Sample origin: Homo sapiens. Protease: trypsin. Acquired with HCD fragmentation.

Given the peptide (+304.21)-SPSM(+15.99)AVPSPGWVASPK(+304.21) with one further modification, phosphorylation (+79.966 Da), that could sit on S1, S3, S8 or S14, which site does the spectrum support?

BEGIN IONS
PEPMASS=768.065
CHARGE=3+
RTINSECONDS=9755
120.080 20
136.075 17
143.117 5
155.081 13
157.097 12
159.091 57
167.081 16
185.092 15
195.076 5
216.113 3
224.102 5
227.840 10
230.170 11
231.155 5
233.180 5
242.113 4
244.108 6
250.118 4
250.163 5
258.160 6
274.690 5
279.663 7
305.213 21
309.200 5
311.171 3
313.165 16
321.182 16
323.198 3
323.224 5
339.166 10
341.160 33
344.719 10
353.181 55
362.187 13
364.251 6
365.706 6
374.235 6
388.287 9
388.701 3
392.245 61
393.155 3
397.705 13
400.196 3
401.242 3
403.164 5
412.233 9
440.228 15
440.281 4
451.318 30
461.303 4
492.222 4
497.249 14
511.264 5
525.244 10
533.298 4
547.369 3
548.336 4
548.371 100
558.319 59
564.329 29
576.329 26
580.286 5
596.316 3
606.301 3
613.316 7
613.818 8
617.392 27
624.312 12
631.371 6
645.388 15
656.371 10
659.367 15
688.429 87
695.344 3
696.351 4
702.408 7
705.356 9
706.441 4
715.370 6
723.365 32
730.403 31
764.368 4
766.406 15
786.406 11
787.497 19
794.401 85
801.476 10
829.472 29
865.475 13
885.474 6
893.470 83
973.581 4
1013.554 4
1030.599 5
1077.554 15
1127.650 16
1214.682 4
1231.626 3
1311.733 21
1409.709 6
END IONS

The modification is on S14: (+304.21)-SPSM(+15.99)AVPSPGWVAS(+79.97)PK(+304.21). Modification at S14 explains y8^2 at 613.316, y4 at 786.406 and b8 at 1077.554; modification at S8 does not. S14 fits b4 at 723.365, b5 at 794.401 and b6 at 893.470; the alternative, S3, fails to. S14 accounts for b1 at 392.245, b5 at 794.401 and b6 at 893.470, which S1 cannot do.

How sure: very strong, 99%
Fragment ions: 548.37 -> y2 | 688.43 -> y4-98 | 794.40 -> b5 | 893.47 -> b6 | 392.25 -> b1 | 558.32 -> b3-18 | 159.09 -> imm. W | 341.16 -> internal PGW | 723.37 -> b4 | 730.40 -> b5-64 | 451.32 -> y1 | 829.47 -> b6-64 | 564.33 -> y8-98^2 | 617.39 -> y3-98 | 576.33 -> b3 | 1311.73 -> y10-98 | 305.21 -> whole tag | 787.50 -> y5-98 | 1127.65 -> y8-98 | 167.08 -> internal PS-18 | 185.09 -> internal PS | 659.37 -> b4-64 | 766.41 -> a5 | 1077.55 -> b8 | 440.23 -> internal PGWV | 155.08 -> internal PG | 865.48 -> a6 | 157.10 -> internal PS-28 | 624.31 -> internal PSPGWV | 786.41 -> y4 | 656.37 -> y10-98^2 | 344.72 -> y4-98^2 | 525.24 -> internal PSPGW | 339.17 -> internal PSPG | 705.36 -> y10^2 | 613.82 -> y8^2 isotope | 613.32 -> y8^2 | 885.47 -> y5 | 364.25 -> a1 | 715.37 -> y3 | 244.11 -> internal GW | 1409.71 -> y10 | 403.16 -> internal PSM(+15.99)A | 511.26 -> internal PGWVA | 1030.60 -> y7-98 | 274.69 -> y2^2 | 224.10 -> internal SPG-18 | 309.20 -> y3-98^2 | 242.11 -> internal SPG | 1214.68 -> y9-98 | 461.30 -> a2 | 1013.55 -> b8-64 | 696.35 -> y10-18^2 | 548.34 -> a3 | 973.58 -> y6-98 | 1231.63 -> b10 | 216.11 -> internal GW-28